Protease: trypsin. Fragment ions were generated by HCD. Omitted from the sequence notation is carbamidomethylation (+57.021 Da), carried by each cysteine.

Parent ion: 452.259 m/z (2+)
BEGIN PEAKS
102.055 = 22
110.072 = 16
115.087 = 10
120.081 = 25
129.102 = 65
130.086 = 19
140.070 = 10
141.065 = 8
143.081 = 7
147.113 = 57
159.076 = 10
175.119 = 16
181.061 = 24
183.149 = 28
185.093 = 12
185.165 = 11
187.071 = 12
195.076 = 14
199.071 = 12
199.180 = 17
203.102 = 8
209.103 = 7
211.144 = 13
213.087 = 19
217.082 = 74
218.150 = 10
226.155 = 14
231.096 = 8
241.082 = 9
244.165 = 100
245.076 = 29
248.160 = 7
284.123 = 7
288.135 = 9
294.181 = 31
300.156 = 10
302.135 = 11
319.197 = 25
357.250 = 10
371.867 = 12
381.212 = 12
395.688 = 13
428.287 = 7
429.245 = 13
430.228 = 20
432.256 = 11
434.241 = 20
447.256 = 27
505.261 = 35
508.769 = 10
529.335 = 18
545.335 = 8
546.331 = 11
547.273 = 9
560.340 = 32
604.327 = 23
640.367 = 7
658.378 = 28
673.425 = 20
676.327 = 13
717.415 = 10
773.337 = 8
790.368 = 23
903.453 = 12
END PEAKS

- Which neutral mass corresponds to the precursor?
  M = (m/z − 1.00728) × 2 = 902.503 Da.

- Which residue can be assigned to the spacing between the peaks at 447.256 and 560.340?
  For a gap of 113.084, the match is leucine or isoleucine (L/I), with residue mass 113.084.

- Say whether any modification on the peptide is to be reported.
  None to report.

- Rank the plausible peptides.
  ETLIQTAK 99%

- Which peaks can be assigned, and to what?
  102.055 → a1
129.102 → y1-H2O
130.086 → y1-NH3
147.113 → y1
203.102 → a2
213.087 → b2-H2O
218.150 → y2
231.096 → b2
319.197 → y3
429.245 → y4-H2O
430.228 → y4-NH3
447.256 → y4
560.340 → y5
673.425 → y6
Further peaks fit a co-eluting peptide: DEETALPK (2+, m/z 451.73): y2 244.165, b2 245.076, y3 357.250, y4 428.287, y5 529.335, y6 658.378